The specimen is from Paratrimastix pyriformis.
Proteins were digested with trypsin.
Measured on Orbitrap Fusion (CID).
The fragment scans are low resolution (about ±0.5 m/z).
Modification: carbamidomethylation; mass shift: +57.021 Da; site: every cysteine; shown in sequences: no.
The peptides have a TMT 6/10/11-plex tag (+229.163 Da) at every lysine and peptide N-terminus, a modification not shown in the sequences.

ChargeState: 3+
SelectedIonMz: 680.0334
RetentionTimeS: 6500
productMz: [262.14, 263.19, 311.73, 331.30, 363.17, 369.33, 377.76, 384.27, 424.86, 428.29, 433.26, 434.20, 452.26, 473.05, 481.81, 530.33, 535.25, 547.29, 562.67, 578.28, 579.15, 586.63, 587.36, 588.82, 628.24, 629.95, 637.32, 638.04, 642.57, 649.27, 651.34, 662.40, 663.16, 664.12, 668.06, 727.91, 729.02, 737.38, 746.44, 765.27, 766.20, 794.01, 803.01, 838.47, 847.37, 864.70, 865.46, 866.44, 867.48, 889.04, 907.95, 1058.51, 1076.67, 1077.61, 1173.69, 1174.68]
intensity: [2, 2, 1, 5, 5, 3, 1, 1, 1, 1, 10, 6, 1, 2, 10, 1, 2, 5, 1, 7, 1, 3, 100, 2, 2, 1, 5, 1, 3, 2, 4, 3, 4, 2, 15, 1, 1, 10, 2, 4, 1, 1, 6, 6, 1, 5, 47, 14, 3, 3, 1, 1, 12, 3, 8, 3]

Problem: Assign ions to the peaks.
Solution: 865.46 = b6 | 1076.67 = y10 | 433.26 = b6++ | 737.38 = b5 | 1173.69 = y11 | 803.01 = b13++ | 838.47 = b14++ | 637.32 = b10++ | 363.17 = y3 | 331.30 = b1 | 547.29 = y5 | 765.27 = y7 | 651.34 = y12++ | 889.04 = b15++ | 1174.68 = y11 iso1 | 1077.61 = y10 iso1 | 262.14 = y2 | 766.20 = y7 iso1

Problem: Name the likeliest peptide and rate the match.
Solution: TPPPDQPPLTSMLATSR (0.99)

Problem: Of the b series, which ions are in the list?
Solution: b1, b5, b6, b10, b13, b14 and b15.

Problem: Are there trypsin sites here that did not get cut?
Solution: It has none.

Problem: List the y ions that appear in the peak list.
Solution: y2, y3, y5, y7, y10, y11 and y12.

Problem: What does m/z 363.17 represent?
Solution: The ion observed at m/z 363.17 is y3. It represents the last 3 residues (TSR), charge 1+.